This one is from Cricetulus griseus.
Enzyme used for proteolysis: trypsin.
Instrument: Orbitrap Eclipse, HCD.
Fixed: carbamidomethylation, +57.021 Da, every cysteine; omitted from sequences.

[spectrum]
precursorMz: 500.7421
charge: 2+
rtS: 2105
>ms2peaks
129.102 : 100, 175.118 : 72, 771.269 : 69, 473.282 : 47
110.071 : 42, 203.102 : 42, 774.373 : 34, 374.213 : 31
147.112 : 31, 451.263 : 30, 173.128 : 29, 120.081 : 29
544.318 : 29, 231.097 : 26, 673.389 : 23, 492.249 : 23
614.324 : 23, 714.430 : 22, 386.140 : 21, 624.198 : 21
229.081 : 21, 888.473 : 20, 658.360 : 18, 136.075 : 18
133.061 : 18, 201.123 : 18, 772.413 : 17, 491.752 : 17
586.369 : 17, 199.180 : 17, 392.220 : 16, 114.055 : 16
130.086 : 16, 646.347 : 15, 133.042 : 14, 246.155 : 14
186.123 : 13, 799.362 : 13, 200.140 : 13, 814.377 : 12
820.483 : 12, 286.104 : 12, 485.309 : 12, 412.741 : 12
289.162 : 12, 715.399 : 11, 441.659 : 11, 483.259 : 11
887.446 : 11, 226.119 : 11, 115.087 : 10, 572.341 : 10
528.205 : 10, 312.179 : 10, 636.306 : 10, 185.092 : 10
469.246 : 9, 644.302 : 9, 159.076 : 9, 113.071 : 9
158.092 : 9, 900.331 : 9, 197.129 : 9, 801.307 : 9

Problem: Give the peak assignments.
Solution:
175.118  y1
246.155  y2
374.213  y3
473.282  y4
544.318  y5
658.360  y6
772.413  y8
114.055  b1
229.081  b2
286.104  b3
528.205  b6
158.092  y1-17

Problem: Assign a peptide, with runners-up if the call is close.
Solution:
  [+42.0106]-ADGGNAVQAR 99%
Apparently also in the isolation window: LSQTSPAGLK, charge 2, m/z 501.28; its peaks: y1 147.112, b2 201.123, y5 485.309, y6 572.341, y7 673.389, y9 888.473